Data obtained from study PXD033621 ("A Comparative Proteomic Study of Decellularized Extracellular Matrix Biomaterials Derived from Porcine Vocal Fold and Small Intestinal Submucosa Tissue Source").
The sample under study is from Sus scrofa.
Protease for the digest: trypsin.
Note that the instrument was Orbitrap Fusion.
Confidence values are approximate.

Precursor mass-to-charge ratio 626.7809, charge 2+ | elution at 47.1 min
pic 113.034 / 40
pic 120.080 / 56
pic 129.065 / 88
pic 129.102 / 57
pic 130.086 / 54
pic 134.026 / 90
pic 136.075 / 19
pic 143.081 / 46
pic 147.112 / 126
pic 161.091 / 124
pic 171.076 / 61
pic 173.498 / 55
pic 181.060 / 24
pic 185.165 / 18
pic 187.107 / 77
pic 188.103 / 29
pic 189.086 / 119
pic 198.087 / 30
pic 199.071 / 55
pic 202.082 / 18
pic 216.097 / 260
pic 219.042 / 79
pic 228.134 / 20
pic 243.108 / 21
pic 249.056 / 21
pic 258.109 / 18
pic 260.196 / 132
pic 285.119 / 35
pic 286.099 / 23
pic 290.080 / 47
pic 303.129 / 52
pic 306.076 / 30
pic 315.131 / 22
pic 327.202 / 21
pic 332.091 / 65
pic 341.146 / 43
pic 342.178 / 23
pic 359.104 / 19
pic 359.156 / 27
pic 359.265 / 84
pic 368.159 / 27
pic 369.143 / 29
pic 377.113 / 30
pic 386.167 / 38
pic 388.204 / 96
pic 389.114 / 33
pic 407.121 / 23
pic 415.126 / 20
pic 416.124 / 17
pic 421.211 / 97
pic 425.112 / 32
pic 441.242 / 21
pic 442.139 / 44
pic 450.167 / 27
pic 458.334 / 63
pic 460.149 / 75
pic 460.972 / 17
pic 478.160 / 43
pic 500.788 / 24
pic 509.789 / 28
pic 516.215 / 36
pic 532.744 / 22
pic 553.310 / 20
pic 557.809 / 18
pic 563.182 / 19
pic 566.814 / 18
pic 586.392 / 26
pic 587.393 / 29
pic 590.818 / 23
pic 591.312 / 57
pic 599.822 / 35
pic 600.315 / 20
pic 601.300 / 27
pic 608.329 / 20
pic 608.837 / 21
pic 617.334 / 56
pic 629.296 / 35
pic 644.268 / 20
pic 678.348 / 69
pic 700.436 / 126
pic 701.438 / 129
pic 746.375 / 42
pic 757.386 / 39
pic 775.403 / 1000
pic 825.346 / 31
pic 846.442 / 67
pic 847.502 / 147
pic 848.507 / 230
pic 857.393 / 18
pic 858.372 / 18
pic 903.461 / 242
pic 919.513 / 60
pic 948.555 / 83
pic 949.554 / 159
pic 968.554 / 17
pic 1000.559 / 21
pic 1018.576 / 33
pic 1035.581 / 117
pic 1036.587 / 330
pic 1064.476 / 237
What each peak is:
147.112,y1 +K
260.196,y2 +L
421.211,y3 +C[Carboxymethyl]
591.312,y5 +GI
678.348,y6 +S
775.403,y7 +P
388.204,y7^2+
846.442,y8 +A
903.461,y9 +G
1064.476,y10 +C[Carboxymethyl]
532.744,y10^2+
189.086,b2 +TS
407.121,b4 +C[Carboxymethyl]G
478.160,b5 +A
129.102,y1-18
130.086,y1-17
757.386,y7-18
171.076,b2-18
332.091,b3-18
389.114,b4-18
460.149,b5-18
161.091,a2
450.167,a5
129.065,int GA
219.042,int C[Carboxymethyl]G
249.056,int SC[Carboxymethyl]
290.080,int C[Carboxymethyl]GA
306.076,int SC[Carboxymethyl]G
377.113,int SC[Carboxymethyl]GA
516.215,int PSGIC[Carboxymethyl]
629.296,int PSGIC[Carboxymethyl]L
Proposed sequence: TSC[Carboxymethyl]GAPSGIC[Carboxymethyl]LK, almost certain
Mods: carboxymethylation on C3 and carboxymethylation on C10
Precursor mass error: -0.2 ppm
Share of listed intensity explained: 48%
Bonds covered: 9 of 11
Neutral mass: 1251.547 Da
Residues whose order the peaks leave open: T1-S2, G8-I9
Likely also present: TNSTFNQVVLK, 2+, precursor 625.84. Ions: b2 216.097, b3 303.129, y3 359.265, y4 458.334, y5 586.392, y6 700.436, y7 847.502, y8 948.555, y9 1035.581